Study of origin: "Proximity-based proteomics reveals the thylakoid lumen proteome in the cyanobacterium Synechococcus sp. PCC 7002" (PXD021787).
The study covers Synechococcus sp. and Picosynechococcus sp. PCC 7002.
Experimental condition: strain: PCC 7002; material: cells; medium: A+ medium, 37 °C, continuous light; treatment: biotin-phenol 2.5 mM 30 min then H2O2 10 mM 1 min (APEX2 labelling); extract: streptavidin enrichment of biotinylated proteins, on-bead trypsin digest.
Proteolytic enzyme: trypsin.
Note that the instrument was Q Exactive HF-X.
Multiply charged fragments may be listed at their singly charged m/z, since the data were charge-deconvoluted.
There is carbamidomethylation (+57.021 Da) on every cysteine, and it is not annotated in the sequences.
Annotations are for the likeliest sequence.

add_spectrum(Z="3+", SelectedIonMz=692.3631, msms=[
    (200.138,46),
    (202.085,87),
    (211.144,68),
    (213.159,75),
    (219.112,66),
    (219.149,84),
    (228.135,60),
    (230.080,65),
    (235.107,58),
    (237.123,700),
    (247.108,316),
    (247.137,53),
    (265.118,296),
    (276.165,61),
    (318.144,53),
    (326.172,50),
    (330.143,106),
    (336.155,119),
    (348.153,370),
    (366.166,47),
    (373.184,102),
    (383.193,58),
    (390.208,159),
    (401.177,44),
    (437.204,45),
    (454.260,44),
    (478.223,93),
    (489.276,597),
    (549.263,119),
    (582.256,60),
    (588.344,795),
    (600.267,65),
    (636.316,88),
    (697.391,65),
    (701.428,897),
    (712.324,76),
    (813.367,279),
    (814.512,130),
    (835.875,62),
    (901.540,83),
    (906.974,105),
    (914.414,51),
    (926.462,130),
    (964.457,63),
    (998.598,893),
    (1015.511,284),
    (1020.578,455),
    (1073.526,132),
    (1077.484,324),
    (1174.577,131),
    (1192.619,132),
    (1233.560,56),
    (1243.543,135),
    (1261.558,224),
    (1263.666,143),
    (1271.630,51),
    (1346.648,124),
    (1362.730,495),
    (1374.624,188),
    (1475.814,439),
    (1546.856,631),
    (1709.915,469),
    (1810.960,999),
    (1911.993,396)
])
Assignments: {"y2 +TR": 276.17, "y3 +N": 390.21, "y4 +V": 489.28, "y5 +V": 588.34, "y6 +L": 701.43, "y7 +I": 814.51, "y8 +S": 901.54, "y9 +P": 998.60, "y11 +GD[+21.9819]": 1192.62, "y12 +A": 1263.67, "y13 +V": 1362.73, "y14 +I": 1475.81, "y15 +A": 1546.86, "y16 +Y": 1709.92, "y17 +T": 1810.96, "y18 +T": 1911.99, "b2 +YT": 265.12, "b3 +T": 366.17, "b5 +YA": 600.27, "b10": 1077.48, "b12 +PS": 1261.56, "y3-NH3": 373.18, "b2-H2O": 247.11, "b3-H2O": 348.15, "b5-H2O": 582.26, "a2": 237.12, "int IV": 213.16, "int VAG": 228.14, "int YA": 235.11, "int TYA-H2O": 318.14, "int TYA": 336.16, "int TTYA": 437.20}
Assignment: YTTYAIVAGDPSILVVNTR with a sodium ion in place of a proton (+21.982 Da) (unlocalised)
Probability correct: 0.90
Precursor neutral mass: 2074.067 Da